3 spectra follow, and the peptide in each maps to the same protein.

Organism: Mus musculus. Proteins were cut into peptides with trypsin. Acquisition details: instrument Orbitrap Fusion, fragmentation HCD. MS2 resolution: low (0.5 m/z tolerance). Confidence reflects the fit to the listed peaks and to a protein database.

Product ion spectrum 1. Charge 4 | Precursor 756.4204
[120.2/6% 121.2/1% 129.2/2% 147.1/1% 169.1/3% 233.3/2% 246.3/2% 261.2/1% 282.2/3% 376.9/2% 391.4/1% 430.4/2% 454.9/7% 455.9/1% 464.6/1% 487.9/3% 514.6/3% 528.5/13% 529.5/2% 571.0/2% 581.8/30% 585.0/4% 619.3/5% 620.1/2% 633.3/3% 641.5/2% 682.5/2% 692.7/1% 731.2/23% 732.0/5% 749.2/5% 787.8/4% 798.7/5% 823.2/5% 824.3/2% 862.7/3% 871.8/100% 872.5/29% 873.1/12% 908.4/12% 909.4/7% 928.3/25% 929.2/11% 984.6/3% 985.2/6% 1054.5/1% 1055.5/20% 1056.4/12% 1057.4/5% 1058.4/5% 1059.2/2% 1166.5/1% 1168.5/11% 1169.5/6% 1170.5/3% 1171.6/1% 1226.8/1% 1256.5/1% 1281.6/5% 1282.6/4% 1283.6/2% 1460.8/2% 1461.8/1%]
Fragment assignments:
120.2 → imm. F
129.2 → y1-H2O
169.1 → b2-NH3
454.9 → b8^2+
487.9 → y13^3+
528.5 → b9^2+
581.8 → y16^3+
585.0 → b10^2+
619.3 → y17^3+
633.3 → b6
731.2 → y13^2+
787.8 → y14^2+
823.2 → y15^2+
862.7 → y16-H2O^2+
871.8 → y16^2+
908.4 → b8
909.4 → b8 isotope
928.3 → y17^2+
984.6 → y18^2+
1055.5 → b9
1056.4 → b9 isotope
1058.4 → y19^2+
1168.5 → b10
1169.5 → b10 isotope
1281.6 → b11
1282.6 → b11 isotope
1460.8 → y13
1461.8 → y13 isotope
Best candidate: KGSQECFQFILPALPHAIDLLRDAIVK, 99%

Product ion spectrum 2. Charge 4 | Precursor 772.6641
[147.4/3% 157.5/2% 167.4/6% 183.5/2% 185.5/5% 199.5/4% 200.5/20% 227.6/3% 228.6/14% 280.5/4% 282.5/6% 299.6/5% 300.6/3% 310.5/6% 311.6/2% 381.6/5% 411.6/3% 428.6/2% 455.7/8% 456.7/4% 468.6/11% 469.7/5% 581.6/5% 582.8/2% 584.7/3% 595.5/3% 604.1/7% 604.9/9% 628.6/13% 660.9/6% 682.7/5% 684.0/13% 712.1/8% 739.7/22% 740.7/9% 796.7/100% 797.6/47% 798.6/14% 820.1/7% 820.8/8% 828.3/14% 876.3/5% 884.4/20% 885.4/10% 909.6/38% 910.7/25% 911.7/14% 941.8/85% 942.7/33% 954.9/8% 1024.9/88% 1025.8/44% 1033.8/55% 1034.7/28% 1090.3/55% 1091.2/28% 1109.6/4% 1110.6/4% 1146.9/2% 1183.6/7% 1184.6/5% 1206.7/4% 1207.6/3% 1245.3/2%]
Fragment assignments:
147.4 → y1
200.5 → a2
228.6 → b2
299.6 → b3
310.5 → y2
381.6 → y3
428.6 → b4
455.7 → y9^2+
468.6 → y4
581.6 → y5
582.8 → y5 isotope
604.1 → y12^2+
682.7 → y6
739.7 → y7
740.7 → y7 isotope
796.7 → y8
797.6 → y8 isotope
884.4 → b16^2+
909.6 → y9
910.7 → y9 isotope
941.8 → b17^2+
1024.9 → b19-H2O^2+
1033.8 → b19^2+
1090.3 → b20^2+
1146.9 → b21^2+
Best candidate: NLAEDRSGINLKDLVQDPSLLGGTISAYK, 99%

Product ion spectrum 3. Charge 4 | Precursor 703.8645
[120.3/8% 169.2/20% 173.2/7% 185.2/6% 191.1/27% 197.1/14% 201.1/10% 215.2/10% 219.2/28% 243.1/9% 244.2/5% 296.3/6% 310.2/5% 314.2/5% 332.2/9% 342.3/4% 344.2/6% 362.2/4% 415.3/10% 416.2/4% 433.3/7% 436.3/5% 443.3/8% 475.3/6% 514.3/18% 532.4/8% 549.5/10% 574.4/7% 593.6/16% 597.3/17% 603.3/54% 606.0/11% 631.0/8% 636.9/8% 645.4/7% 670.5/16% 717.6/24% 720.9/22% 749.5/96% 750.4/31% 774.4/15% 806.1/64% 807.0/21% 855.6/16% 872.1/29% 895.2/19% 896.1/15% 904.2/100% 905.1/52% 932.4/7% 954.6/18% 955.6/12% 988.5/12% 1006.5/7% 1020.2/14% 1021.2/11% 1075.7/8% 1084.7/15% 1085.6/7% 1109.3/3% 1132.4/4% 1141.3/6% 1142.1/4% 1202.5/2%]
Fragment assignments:
191.1 → a2
201.1 → b2-H2O
215.2 → y2-NH3
219.2 → b2
314.2 → b3-H2O
332.2 → b3
362.2 → y3-NH3
415.3 → b4-H2O
433.3 → b4
436.3 → y4
514.3 → b5-H2O
532.4 → b5
549.5 → y9^2+
603.3 → y16^3+
606.0 → y10^2+
636.9 → y17^3+
645.4 → b6
670.5 → y11^2+
720.9 → y12^2+
749.5 → y13^2+
774.4 → b7
806.1 → y14^2+
855.6 → y15^2+
895.2 → y16-H2O^2+
904.2 → y16^2+
954.6 → y17^2+
988.5 → b9-H2O
1006.5 → b9
1020.2 → y18^2+
1075.7 → y19-H2O^2+ or a10
1084.7 → y19^2+
1141.3 → y20^2+
1202.5 → b11
Best candidate: AFITVLEMTPVLGTEIINYRDGM[Oxidation]GR, 99%

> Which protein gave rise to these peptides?
Gephyrin (Gphn, Q8BUV3).

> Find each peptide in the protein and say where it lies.
NLAEDRSGINLKDLVQDPSLLGGTISAYK (29-57), KGSQECFQFILPALPHAIDLLRDAIVK (149-175), AFITVLEMTPVLGTEIINYRDGMGR (362-386).

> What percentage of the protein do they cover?
The peptides cover 81 of the 769 residues, i.e. 11%.